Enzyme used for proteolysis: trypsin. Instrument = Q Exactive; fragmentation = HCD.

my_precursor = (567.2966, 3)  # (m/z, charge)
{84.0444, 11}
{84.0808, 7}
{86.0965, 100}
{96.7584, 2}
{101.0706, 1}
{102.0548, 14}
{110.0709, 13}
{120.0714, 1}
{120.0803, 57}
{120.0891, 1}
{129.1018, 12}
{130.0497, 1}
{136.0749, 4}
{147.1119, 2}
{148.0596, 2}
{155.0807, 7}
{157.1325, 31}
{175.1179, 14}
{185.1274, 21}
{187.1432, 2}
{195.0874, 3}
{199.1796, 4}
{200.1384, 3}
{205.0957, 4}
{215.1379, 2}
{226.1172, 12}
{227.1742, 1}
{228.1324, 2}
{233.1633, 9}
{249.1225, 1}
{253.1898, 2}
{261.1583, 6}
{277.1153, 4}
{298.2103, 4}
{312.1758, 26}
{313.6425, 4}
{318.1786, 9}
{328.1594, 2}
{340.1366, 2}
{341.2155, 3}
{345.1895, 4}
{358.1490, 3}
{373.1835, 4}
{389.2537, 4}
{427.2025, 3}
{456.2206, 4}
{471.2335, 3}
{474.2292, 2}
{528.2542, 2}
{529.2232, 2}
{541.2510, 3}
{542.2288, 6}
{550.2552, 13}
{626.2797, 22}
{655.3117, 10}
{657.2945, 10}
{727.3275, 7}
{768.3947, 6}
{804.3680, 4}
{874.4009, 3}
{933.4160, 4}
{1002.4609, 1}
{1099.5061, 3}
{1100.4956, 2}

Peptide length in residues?
Residues: 16.

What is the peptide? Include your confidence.
1. AIIFGVPGAFTPGC[Carbamidomethyl]HR (confidence 99%)

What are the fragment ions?
86.0965: L/I immonium, 110.0709: H immonium, 120.0803: F immonium, 155.0807: internal PG, 157.1325: a2, 175.1179: y1, 185.1274: b2, 199.1796: internal II-CO, 205.0957: internal FG, 226.1172: internal PGA, 227.1742: internal II, 233.1633: internal IF-CO, 249.1225: internal FT, 261.1583: internal IF, 298.2103: b3, 312.1758: y2, 313.6425: y5 2+, 318.1786: internal IFG, 373.1835: internal PGAF, 474.2292: internal PGAFT, 529.2232: y4, 541.2510: y10-H2O 2+, 550.2552: y10 2+, 626.2797: y5, 727.3275: y6, 874.4009: y7, 1002.4609: y9, 1099.5061: y10

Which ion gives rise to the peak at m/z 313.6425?
mz=313.6425; ion=y5 2+; description=the last 5 residues (PGCHR), charge 2+

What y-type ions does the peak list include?
y1, y2, y4, y5, y6, y7, y9 and y10.